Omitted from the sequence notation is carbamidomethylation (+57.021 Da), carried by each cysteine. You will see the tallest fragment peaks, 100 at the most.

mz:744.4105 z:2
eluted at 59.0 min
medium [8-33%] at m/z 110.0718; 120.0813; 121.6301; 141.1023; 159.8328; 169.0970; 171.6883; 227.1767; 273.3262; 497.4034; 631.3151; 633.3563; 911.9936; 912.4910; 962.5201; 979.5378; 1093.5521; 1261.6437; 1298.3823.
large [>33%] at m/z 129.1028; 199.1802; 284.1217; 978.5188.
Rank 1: LIPADPTFTSLANK, probable, 90%
Modifications: none; Chemical formula: C68H110N16O21; Explained intensity: 71%; Bond coverage: 4 of 13; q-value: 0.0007; Protein: NADH-quinone oxidoreductase subunit D domain-containing protein (ASPBRDRAFT_116210, A0A1L9UXA8); Position in protein: 54-67; Species: Aspergillus brasiliensis; Stretches of unproven order: P3-A4, P6-F8, T9-K14
Fragment annotation: y6 = 633.3563; y9 = 978.5188; y10 = 1093.5521; y12 = 1261.6437; y12(2+) = 631.3151; b2 = 227.1767; y1-H2O = 129.1028; a2 = 199.1802; int(PA-CO) = 141.1023; int(PA) = 169.0970; int(PAD) = 284.1217; imm(F) = 120.0813

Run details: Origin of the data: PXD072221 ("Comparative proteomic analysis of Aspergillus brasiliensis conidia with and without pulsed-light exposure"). The sample under study is from Aspergillus brasiliensis CBS 101740. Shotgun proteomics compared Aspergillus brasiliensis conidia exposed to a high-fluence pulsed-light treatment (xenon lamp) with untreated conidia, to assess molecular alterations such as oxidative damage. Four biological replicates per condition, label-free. Conditions of this sample: strain: CBS 101740; material: conidia; treatment: untreated control; dose: 0 J/cm2. Proteins were proteolysed with trypsin. The mass spectrometer used for acquisition was Q Exactive HF.